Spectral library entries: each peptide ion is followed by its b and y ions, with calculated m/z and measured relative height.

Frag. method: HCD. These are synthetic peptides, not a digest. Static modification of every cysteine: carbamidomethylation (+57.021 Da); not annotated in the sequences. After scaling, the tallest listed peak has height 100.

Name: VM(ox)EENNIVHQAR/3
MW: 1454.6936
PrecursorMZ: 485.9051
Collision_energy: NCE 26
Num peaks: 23
175.119 4 y1
246.156 6 y2
247.111 24 b2
256.140 12 y4++
305.675 6 y5++
362.217 2 y6++
374.215 16 y3
376.154 4 b3
419.238 4 y7++
476.260 13 y8++
505.196 2 b4
511.274 66 y4
540.781 19 y9++
605.302 100 y10++
610.342 55 y5
619.239 4 b5
678.820 61 y11++
723.426 6 y6
733.282 16 b6
837.469 4 y7
846.366 4 b7
951.512 4 y8
1080.554 1 y9

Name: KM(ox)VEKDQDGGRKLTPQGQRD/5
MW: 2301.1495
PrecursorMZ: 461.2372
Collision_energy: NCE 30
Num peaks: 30
134.045 5 y1
238.117 2 y4++
276.138 2 b2
290.146 4 y2
350.672 17 y6++
374.189 6 b6++
375.206 3 b3
418.204 11 y3
420.872 1 b11+++
438.241 16 y12+++
457.738 8 y8++
475.226 100 y4
476.583 3 y13+++
495.732 6 b8++
501.265 3 b13+++
504.249 5 b4
519.269 4 y14+++
534.947 12 b14+++
557.612 5 y15+++
567.298 5 b15+++
599.836 2 y10++
600.310 2 y16+++
603.284 15 y5
632.344 3 b5
643.324 2 y17+++
656.858 5 y12++
700.337 7 y6
714.371 2 y13++
747.371 1 b6
751.393 2 b13++

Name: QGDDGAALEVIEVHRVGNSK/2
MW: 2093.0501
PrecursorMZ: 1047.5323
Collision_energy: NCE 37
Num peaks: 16
301.114 24 b3
405.209 20 y4
416.141 25 b4
504.278 22 y5
615.237 16 b7
660.379 38 y6
797.438 74 y7
896.506 36 y8
956.432 21 b10
983.503 26 y19++
1025.549 69 y9
1138.633 100 y10
1237.701 71 y11
1366.744 98 y12
1479.828 61 y13
1550.865 51 y14

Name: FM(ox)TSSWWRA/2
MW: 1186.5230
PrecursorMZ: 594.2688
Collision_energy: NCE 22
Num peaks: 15
246.156 7 y2
295.111 51 b2
396.159 13 b3
432.235 12 y3
483.191 4 b4
520.735 11 y8++
549.745 15 b8++
570.223 2 b5
618.315 10 y4
705.347 15 y5
756.302 2 b6
792.379 24 y6
893.426 100 y7
942.381 2 b7
1040.462 4 y8

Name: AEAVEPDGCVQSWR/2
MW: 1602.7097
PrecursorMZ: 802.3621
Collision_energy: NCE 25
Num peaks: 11
175.119 3 y1
201.087 4 b2
272.124 19 b3
371.193 16 b4
448.230 7 y3
552.748 34 y9++
576.289 3 y4
892.409 4 y7
1007.436 8 y8
1104.489 100 y9
1233.532 13 y10

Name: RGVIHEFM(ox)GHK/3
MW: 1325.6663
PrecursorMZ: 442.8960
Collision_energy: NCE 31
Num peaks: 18
147.113 39 y1
244.618 4 y4++
282.174 69 b5++
284.172 9 y2
313.198 10 b3
346.696 51 b6++
420.230 14 b7++
426.282 100 b4
451.203 5 y7++
488.229 6 y4
493.747 9 b8++
522.258 12 b9++
563.341 27 b5
590.788 6 b10++
635.297 14 y5
692.384 9 b6
764.340 17 y6
839.452 5 b7

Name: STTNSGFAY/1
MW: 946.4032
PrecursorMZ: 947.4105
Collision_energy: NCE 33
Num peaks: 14
182.081 41 y1
189.087 82 b2
253.118 100 y2
290.135 11 b3
400.187 12 y3
404.178 58 b4
457.208 11 y4
491.210 88 b5
544.240 21 y5
548.231 44 b6
658.283 10 y6
695.299 47 b7
759.331 5 y7
766.337 19 b8

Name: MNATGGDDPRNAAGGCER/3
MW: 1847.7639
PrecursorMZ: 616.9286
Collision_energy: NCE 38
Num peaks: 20
175.119 5 y1
246.091 10 b2
304.162 1 y2
317.128 3 b3
418.175 1 b4
464.192 1 y3
495.730 1 y9++
521.214 1 y4
544.257 100 y10++
578.235 3 y5
601.770 1 y11++
649.272 5 y6
687.794 1 y13++
716.305 4 y14++
720.309 3 y7
766.829 3 y15++
802.348 2 y16++
834.352 5 y8
859.369 1 y17++
1087.506 1 y10

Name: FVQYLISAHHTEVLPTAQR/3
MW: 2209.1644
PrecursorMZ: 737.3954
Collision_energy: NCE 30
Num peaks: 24
175.119 20 y1
247.144 39 b2
375.203 49 b3
538.266 17 b4
572.315 76 y5
576.312 22 y10++
644.841 30 y11++
649.338 29 b11++
685.399 31 y6
713.859 5 b12++
723.876 51 y13++
763.394 6 b13++
780.418 92 y14++
784.468 19 y7
836.960 60 y15++
913.510 20 y8
918.492 96 y16++
918.986 100 b16++
982.521 65 y17++
1014.558 53 y9
1032.055 6 y18++
1151.617 53 y10
1288.676 5 y11
1446.745 5 y13

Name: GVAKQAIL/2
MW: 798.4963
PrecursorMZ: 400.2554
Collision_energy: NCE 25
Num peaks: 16
132.102 58 y1
157.097 18 b2
228.134 2 b3
242.648 1 b5++
245.186 6 y2
278.166 7 b6++
322.211 1 y6++
334.708 1 b7++
356.229 3 b4
371.745 1 y7++
444.282 2 y4
484.288 7 b5
555.325 100 b6
572.377 4 y5
643.414 26 y6
668.409 44 b7

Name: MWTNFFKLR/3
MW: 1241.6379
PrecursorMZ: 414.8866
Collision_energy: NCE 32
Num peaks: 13
175.119 67 y1
282.187 3 y4++
288.203 54 y2
318.127 12 b2
355.721 19 y5++
412.742 26 y6++
416.298 76 y3
463.266 49 y7++
556.306 14 y8++
563.366 100 y4
710.435 98 y5
824.478 89 y6
925.525 68 y7